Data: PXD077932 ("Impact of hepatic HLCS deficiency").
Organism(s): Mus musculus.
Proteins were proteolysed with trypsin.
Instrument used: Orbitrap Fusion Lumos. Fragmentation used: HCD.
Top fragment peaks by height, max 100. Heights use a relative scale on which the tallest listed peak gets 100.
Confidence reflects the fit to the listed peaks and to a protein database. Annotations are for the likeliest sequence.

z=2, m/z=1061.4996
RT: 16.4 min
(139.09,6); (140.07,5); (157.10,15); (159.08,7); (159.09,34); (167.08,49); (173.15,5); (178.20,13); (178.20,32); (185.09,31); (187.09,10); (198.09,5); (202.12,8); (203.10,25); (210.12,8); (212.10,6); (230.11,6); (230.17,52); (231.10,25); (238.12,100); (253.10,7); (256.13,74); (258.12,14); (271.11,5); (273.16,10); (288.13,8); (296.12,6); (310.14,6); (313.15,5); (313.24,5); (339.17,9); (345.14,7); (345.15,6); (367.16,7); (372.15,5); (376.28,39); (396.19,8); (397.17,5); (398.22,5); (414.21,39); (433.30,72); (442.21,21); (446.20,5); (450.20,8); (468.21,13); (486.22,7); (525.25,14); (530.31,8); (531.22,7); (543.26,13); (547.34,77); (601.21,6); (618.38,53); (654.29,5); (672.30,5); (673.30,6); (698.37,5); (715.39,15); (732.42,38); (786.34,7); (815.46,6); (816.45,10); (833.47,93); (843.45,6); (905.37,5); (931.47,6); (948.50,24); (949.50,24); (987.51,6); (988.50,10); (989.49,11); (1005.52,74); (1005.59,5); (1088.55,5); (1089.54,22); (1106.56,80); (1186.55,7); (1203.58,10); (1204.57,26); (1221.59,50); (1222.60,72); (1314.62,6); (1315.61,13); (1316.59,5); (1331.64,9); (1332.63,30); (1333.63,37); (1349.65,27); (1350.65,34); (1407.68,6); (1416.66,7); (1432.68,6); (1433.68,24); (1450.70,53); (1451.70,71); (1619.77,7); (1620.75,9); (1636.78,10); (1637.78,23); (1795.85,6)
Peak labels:
- y1+, 376.28
- y2+, 433.30
- y3+, 547.34
- y4+, 618.38
- y5+, 732.42
- y6+, 833.47
- y7+, 948.50
- y8+, 1005.52
- y9+, 1106.56
- y10+, 1221.59
- y11+, 1349.65
- y12+, 1450.70
- y13+, 1636.78
- b2+, 231.10
- b5+, 486.22
- b6+, 672.30
- y3-NH3+, 530.31
- y5-NH3+, 715.39
- y6-H2O+, 815.46
- y6-NH3+, 816.45
- y7-NH3+, 931.47
- y8-H2O+, 987.51
- y8-NH3+, 988.50
- y9-H2O+, 1088.55
- y9-NH3+, 1089.54
- y10-H2O+, 1203.58
- y10-NH3+, 1204.57
- y11-H2O+, 1331.64
- y11-NH3+, 1332.63
- y12-H2O+, 1432.68
- y12-NH3+, 1433.68
- b3-H2O+, 310.14
- b4-H2O+, 397.17
- b5-H2O+, 468.21
- b6-H2O+, 654.29
- a2+, 203.10
- internal PS-CO, 157.10
- internal SA, 159.08
- internal PS-H2O, 167.08
- internal PS, 185.09
- internal TQ-CO, 202.12
- internal TQ-H2O, 212.10
- internal TQ, 230.11
- internal PSA-H2O, 238.12
- internal PSA, 256.13
- internal AW, 258.12
- internal WT, 288.13
- internal TQD, 345.14
- internal SAW, 345.15
- internal PSAW, 442.21
- internal SAWT, 446.20
- internal WTQD, 531.22
- internal PSAWT, 543.26
- imm W, 159.09
- intact tag, 230.17
- y7+ isotope, 949.50
- y8-NH3+ isotope, 989.49
- y10+ isotope, 1222.60
- y11-NH3+ isotope, 1333.63
- y11+ isotope, 1350.65
- y12+ isotope, 1451.70
Peptide matches:
* TEPSAWTQDTGDTNANGK(tmt) [0.99]
Mods: a TMT 6/10/11-plex tag on K18
Formula: C85[13C]4H137N24[15N]O35
Calculated monoisotopic mass: 2120.9813 Da
Precursor error: +1.6 ppm
Share of listed intensity explained: 83%
Backbone bonds with an ion: 14 of 17
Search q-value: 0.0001
Protein: Protein LYRIC (Mtdh, Q80WJ7)
Location: 314-331
Neutral mass: 2120.985 Da
Order not shown by the fragments: T1-E2, P3-A5